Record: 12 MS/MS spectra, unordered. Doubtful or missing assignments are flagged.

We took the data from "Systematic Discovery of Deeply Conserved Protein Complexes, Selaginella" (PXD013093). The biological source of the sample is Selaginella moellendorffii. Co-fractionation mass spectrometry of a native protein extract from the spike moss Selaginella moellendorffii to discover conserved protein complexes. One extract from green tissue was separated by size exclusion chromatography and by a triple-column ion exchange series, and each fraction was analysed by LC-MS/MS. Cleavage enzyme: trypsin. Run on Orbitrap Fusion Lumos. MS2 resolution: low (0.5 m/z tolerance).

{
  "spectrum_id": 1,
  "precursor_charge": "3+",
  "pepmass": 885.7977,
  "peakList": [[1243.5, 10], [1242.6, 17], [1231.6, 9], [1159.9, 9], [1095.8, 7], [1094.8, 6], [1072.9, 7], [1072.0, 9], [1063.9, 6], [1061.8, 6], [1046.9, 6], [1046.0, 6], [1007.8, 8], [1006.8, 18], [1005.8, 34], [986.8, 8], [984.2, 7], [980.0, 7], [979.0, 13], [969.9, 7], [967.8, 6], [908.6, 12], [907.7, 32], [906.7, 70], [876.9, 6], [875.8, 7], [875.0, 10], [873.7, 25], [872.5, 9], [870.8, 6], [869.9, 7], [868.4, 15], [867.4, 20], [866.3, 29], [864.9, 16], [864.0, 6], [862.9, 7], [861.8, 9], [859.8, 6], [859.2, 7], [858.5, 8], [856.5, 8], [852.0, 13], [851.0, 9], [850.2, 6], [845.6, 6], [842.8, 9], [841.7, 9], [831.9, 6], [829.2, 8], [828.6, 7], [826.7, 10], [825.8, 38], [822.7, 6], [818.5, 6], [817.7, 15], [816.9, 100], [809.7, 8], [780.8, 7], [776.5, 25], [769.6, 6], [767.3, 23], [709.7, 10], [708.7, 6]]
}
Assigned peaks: no ion series assigned
Match: unidentified
Observed mass: 2654.371 Da

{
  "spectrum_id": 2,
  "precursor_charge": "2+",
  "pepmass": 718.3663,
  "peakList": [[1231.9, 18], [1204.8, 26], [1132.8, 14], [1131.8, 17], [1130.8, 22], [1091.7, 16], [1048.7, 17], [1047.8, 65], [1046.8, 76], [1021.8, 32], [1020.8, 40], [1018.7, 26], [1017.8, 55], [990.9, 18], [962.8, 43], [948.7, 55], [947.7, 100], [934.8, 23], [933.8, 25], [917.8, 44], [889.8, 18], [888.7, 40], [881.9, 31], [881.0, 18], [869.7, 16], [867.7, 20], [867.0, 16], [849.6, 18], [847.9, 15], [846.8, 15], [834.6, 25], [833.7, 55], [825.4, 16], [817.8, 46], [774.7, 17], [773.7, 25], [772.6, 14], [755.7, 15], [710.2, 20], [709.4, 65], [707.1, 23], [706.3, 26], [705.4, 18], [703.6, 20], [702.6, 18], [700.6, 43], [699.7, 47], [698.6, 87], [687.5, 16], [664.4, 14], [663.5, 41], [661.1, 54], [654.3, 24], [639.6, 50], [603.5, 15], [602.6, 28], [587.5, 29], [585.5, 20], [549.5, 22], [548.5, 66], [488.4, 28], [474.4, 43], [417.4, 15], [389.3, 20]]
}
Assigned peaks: 548.5 = y4 | 663.5 = y5 | 833.7 = y7 | 948.7 = y8 | 389.3 = b4 | 488.4 = b5 | 773.7 = b8 | 888.7 = b9 | 585.5 = b6-H2O | 698.6 = b7-H2O | 755.7 = b8-H2O | 417.4 = y3 or y7(2+) | 709.4 = parent-H2O(2+) | 549.5 = y4 isotope | 664.4 = y5 isotope | 699.7 = b7-H2O isotope | 834.6 = y7 isotope | 889.8 = b9 isotope
Match: GAFIVN(deam)LGDMLER
P(correct): 0.95
Competing matches: -
Monoisotopic mass: 1434.7177 Da; Explained intensity: 33%; Observed mass: 1434.718 Da

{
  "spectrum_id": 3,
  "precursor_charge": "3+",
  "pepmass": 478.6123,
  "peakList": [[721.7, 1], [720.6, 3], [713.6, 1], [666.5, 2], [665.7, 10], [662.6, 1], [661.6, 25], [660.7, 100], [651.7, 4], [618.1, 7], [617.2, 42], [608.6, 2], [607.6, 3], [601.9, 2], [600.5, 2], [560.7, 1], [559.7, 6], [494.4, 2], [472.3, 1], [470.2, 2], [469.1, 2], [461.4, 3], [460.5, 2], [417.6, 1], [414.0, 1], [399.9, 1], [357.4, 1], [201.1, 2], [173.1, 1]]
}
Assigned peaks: 607.6 = y5 | 720.6 = y6 | 559.7 = y9(2+) | 617.2 = y10(2+) | 660.7 = y11(2+) | 201.1 = b2 | 651.7 = y11-H2O(2+) | 461.4 = b8-H2O(2+) | 608.6 = y5 isotope | 721.7 = y6 isotope
Match: ISDFHLLLFLSK isolated at M+1
P(correct): 0.99
Competing matches: -
Monoisotopic mass: 1431.8126 Da; Explained intensity: 71%; Observed mass: 1432.815 Da (M+1 peak)

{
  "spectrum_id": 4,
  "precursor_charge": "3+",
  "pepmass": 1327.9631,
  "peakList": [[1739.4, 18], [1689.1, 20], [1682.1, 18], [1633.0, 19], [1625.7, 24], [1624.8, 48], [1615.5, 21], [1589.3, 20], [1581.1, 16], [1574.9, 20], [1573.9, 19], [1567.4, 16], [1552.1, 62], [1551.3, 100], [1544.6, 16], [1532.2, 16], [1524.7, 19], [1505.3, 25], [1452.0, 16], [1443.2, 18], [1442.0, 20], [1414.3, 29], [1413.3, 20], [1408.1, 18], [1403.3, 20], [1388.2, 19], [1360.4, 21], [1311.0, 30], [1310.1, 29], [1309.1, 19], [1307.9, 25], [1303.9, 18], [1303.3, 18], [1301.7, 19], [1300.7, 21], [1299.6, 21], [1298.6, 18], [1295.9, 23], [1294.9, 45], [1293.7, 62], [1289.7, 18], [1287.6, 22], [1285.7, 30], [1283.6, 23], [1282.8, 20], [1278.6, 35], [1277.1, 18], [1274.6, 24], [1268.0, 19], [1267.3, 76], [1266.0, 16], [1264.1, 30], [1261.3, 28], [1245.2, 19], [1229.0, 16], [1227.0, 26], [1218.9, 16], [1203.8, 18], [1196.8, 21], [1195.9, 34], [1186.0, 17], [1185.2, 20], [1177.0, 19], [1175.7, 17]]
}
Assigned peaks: no ion series assigned
Match: no reliable match
Observed mass: 3980.867 Da

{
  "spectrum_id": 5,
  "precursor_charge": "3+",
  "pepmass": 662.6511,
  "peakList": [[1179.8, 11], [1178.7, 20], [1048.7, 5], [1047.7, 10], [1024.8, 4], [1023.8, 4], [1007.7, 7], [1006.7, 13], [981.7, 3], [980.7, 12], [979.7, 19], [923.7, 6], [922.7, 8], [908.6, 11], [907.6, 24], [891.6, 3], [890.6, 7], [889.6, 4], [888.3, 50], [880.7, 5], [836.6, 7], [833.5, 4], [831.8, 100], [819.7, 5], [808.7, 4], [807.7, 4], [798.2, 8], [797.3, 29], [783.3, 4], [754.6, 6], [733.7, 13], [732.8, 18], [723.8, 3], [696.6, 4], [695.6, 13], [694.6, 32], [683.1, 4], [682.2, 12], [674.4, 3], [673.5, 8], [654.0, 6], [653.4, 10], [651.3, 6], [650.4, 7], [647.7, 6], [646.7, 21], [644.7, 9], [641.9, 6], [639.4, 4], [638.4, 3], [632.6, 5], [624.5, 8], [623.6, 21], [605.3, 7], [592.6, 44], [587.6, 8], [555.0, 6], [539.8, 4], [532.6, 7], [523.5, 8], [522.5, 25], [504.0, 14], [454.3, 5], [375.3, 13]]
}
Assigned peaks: 375.3 = y3 | 522.5 = y4 | 623.6 = y5 | 694.6 = y6 | 807.7 = y7 | 922.7 = y8 | 979.7 = y9 | 673.5 = b6 | 836.6 = b7 | 907.6 = b8 | 1006.7 = b9 | 504.0 = b9(2+) | 532.6 = b10(2+) | 1178.7 = b11 | 646.7 = b12(2+) | 682.2 = b13(2+) | 732.8 = b14(2+) | 889.6 = b8-H2O | 890.6 = b8-NH3 | 797.3 = b15-H2O(2+) | 523.5 = y4 isotope | 624.5 = y5 isotope | 674.4 = b6 isotope | 695.6 = y6 isotope | 891.6 = b8-NH3 isotope | 908.6 = b8 isotope | 923.7 = y8 isotope | 980.7 = y9 isotope | 1007.7 = b9 isotope | 1179.8 = b11 isotope
Match: TNNEDVYAVGDIATFPMK isolated at M+1
P(correct): 0.95
Competing matches: -
Monoisotopic mass: 1983.9248 Da; Explained intensity: 51%; Protein: monodehydroascorbate reductase (NADH) (SELMODRAFT_145962, D8RCP5); Observed mass: 1984.931 Da (M+1 peak)

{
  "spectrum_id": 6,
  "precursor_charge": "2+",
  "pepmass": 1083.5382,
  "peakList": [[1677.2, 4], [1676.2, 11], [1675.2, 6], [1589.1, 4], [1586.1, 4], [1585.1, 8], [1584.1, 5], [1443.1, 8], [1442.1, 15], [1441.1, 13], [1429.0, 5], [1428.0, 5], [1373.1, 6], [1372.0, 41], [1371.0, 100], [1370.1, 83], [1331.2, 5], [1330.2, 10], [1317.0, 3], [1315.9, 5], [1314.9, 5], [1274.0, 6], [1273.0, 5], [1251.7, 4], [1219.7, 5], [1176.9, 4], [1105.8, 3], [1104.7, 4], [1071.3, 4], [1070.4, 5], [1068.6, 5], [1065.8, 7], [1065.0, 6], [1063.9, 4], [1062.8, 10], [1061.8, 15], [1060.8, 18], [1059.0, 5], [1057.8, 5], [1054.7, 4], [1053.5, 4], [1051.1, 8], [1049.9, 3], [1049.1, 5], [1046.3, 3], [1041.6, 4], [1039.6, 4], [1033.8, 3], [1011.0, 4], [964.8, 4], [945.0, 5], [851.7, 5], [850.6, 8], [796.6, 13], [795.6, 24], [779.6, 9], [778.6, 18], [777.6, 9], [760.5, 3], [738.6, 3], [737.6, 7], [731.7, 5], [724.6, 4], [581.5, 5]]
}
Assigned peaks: 581.5 = y5 | 737.6 = y7 | 850.6 = y8 | 1060.8 = y10 | 1273.0 = y12 | 1370.1 = y13 | 1441.1 = y14 | 1675.2 = y16 | 724.6 = b6 | 795.6 = b7 | 1104.7 = b10 | 1314.9 = b12 | 1428.0 = b13 | 1584.1 = b15 | 777.6 = b7-H2O | 778.6 = b7-NH3 | 738.6 = y7 isotope | 779.6 = b7-NH3 isotope | 796.6 = b7 isotope | 851.7 = y8 isotope | 1061.8 = y10 isotope | 1105.8 = b10 isotope | 1315.9 = b12 isotope | 1429.0 = b13 isotope
Match: FENVSM(ox)APPDPILGVSEAFK isolated at M+2
P(correct): 0.85
Competing matches: -
Monoisotopic mass: 2163.0558 Da; Explained intensity: 44%; Observed mass: 2165.062 Da (M+2 peak)

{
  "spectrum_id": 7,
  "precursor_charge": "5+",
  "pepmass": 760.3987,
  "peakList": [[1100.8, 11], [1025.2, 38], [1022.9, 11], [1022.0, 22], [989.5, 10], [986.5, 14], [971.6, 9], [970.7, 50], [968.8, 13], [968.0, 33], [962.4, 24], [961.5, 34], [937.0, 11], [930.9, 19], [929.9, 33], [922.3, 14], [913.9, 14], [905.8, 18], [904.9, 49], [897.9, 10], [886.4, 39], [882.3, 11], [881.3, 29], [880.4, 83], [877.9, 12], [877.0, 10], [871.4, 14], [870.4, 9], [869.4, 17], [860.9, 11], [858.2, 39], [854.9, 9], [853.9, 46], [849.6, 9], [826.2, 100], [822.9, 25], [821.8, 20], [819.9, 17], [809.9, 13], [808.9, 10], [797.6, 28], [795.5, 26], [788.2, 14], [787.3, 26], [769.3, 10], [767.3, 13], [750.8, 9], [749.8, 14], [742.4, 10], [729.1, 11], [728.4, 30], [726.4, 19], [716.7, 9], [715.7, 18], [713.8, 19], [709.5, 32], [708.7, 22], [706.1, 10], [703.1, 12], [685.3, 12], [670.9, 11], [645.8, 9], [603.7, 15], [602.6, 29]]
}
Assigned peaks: 929.9 = y17(2+) | 989.5 = b8
Match: QQLQNLYTEVRPNAVALVDAFGHTDHYLGSILGR isolated at M+2
P(correct): 0.80
Competing matches: QQLQNLYTEVRPN(deam)AVALVDAFGHTDHYLGSILGR isolated at M+1 - 0.05
Either deamidation, or the instrument picked a heavier isotope.
Observed mass: 3796.957 Da (M+2 peak)

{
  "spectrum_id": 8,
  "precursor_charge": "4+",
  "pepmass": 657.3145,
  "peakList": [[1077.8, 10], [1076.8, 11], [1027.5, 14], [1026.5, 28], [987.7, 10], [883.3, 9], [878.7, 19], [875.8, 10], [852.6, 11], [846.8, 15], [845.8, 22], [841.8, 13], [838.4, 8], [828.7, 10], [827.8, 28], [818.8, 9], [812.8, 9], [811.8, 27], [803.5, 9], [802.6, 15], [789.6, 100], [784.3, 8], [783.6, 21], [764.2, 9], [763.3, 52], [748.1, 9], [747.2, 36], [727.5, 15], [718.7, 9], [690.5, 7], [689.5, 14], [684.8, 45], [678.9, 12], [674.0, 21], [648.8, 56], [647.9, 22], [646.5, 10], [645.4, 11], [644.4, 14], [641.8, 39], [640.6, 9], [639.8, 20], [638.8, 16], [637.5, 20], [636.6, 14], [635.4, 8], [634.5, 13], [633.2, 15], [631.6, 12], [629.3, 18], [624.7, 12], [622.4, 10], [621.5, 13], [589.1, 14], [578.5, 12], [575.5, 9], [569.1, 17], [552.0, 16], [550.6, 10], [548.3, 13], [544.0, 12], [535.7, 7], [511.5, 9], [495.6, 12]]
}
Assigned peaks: 852.6 = y8 | 763.3 = y13(2+) | 684.8 = y18(3+) | 838.4 = y21(3+) | 552.0 = b9(2+) or y14(3+)
Match: NM(ox)WKPTAQEGLW(diox)FHGGNLHQAR
P(correct): 0.55
Competing matches: NM(ox)W(diox)KPTAQEGLWFHGGNLHQAR - 0.30
The doubt is over which residue is modified.
Observed mass: 2625.229 Da

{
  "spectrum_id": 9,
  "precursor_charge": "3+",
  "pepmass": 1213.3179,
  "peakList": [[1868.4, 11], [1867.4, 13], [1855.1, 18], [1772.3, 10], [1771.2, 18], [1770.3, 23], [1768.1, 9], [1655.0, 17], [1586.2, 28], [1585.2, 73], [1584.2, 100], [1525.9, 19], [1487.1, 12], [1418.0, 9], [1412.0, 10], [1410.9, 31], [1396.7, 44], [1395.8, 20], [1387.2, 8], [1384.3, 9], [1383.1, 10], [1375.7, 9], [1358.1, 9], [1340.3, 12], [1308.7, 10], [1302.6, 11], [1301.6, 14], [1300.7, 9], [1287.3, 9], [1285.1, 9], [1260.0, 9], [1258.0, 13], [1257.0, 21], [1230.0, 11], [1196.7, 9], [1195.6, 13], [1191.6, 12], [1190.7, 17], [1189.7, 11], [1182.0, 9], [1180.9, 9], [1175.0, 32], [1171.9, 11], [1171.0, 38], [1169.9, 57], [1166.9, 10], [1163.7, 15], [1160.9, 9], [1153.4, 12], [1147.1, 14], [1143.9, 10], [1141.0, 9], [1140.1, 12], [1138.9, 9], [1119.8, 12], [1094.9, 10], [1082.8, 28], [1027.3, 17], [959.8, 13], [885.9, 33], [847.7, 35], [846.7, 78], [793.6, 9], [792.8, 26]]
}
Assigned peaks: 846.7 = y7 | 959.8 = y8 | 1169.9 = y10 | 1257.0 = y11 | 1358.1 = y12 | 1487.1 = y13 | 1584.2 = y14 | 792.8 = y14(2+) | 1770.3 = y15 | 885.9 = y15(2+) | 1195.6 = y20(2+) | 1119.8 = b11 | 1410.9 = b13 | 1768.1 = b16 | 1867.4 = b17 | 1027.3 = b18(2+) | 1395.8 = b25(2+) | 1230.0 = b12-H2O | 1387.2 = b25-H2O(2+) | 847.7 = y7 isotope | 1171.0 = y10 isotope | 1258.0 = y11 isotope | 1412.0 = b13 isotope | 1585.2 = y14 isotope | 1771.2 = y15 isotope | 1868.4 = b17 isotope
Match: GKPVPESVIIVQYIDEVWPETSPLLPQDAFLR isolated at M+2
P(correct): 0.90
Competing matches: -
Monoisotopic mass: 3634.9287 Da; Explained intensity: 58%; Protein: glutathione transferase (SELMODRAFT_271400, D8S8N6); Observed mass: 3636.932 Da (M+2 peak)

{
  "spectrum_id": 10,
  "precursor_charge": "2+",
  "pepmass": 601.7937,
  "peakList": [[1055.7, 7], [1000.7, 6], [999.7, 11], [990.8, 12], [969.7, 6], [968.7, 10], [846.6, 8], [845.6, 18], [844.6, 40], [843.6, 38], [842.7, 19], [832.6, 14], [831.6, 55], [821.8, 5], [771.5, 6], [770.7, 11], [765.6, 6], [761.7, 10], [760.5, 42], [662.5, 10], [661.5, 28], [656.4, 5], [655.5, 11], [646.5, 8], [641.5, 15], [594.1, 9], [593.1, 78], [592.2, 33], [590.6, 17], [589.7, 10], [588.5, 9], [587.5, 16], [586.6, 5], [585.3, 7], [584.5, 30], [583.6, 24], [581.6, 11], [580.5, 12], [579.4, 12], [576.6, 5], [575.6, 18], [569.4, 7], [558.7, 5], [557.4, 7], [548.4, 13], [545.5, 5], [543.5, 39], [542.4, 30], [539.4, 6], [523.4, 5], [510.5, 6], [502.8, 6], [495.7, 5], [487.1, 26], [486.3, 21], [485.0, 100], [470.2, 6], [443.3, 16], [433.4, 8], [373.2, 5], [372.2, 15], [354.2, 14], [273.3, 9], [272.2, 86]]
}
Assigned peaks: 433.4 = y4 | 548.4 = y5 | 661.5 = y6 | 760.5 = y7 | 831.6 = y8 | 968.7 = y9 | 485.0 = y9(2+) | 443.3 = b4 | 542.4 = b5 | 655.5 = b6 | 999.7 = b9 | 354.2 = b3-H2O | 593.1 = parent-H2O(2+) | 656.4 = b6 isotope | 662.5 = y6 isotope | 761.7 = y7 isotope | 832.6 = y8 isotope | 969.7 = y9 isotope | 1000.7 = b9 isotope
Match: SFHAVLDNN(deam)GK
P(correct): 0.85
Competing matches: SFHAVLDN(deam)NGK - 0.15
The doubt is over which residue is modified.
Monoisotopic mass: 1201.5728 Da; Explained intensity: 41%; Observed mass: 1201.573 Da

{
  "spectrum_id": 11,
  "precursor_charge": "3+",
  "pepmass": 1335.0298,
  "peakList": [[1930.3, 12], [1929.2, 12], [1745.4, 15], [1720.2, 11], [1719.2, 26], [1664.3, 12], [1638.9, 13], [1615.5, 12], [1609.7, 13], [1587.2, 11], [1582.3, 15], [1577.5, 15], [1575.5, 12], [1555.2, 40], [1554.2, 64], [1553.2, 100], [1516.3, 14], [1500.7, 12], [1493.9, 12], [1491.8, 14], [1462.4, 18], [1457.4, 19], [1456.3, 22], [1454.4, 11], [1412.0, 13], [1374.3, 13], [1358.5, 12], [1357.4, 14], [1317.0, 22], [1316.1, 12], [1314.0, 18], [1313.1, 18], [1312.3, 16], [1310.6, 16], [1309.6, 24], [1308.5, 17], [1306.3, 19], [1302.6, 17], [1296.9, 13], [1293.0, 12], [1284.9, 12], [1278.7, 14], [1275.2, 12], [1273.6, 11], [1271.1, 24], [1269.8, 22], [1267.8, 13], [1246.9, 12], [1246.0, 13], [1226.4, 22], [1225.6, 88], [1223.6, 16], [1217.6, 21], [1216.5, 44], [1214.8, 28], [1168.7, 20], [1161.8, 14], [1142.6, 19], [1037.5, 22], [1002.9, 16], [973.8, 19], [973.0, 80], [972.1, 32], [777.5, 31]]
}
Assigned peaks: 1246.0 = y12 | 1456.3 = y14 | 1553.2 = y15 | 1929.2 = y18 | 1615.5 = y30(2+) | 1664.3 = y31(2+) | 1002.9 = b9 | 1214.8 = b11 | 1161.8 = b21(2+) | 1225.6 = b22(2+) | 973.0 = b27(3+) | 1246.9 = y12 isotope | 1457.4 = y14 isotope | 1554.2 = y15 isotope | 1930.3 = y18 isotope
Match: TVFGDRPTKPDYNN(deam)IPSAVFTQPPIGTVGLTEEQAIK isolated at M+1
P(correct): 0.35
Competing matches: TVFGDRPTKPDYN(deam)NIPSAVFTQPPIGTVGLTEEQAIK isolated at M+1 - 0.25; TVFGDRPTKPDYNNIPSAVFTQPPIGTVGLTEEQAIK isolated at M+2 - 0.05
Either deamidation, or the instrument picked a heavier isotope.
Observed mass: 4002.068 Da (M+1 peak)

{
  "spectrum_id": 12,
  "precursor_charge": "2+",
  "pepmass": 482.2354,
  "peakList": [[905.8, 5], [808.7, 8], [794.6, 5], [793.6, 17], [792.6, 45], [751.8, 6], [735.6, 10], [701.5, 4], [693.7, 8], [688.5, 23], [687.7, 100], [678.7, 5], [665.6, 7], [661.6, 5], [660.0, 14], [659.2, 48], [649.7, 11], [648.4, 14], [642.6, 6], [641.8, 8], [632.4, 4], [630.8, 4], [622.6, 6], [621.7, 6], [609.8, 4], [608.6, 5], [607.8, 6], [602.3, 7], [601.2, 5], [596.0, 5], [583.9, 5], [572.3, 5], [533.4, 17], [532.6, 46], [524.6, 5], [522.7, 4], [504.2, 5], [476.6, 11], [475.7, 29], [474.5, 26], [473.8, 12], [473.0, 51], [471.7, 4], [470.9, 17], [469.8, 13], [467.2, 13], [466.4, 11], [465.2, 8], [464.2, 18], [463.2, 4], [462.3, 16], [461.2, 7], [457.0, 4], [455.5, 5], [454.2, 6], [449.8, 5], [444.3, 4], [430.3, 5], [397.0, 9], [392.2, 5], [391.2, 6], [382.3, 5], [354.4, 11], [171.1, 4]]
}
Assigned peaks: 391.2 = y3 | 462.3 = y4 | 648.4 = y6 | 735.6 = y7 | 792.6 = y8 | 397.0 = y8(2+) | 171.1 = b2 | 430.3 = b5 | 572.3 = b7 | 701.5 = b8 | 473.0 = parent-H2O(2+) | 463.2 = y4 isotope | 793.6 = y8 isotope
Match: GLGSDAAESR isolated at M+1
P(correct): 0.90
Competing matches: -
Monoisotopic mass: 961.4465 Da; Explained intensity: 24%; Observed mass: 962.456 Da (M+1 peak)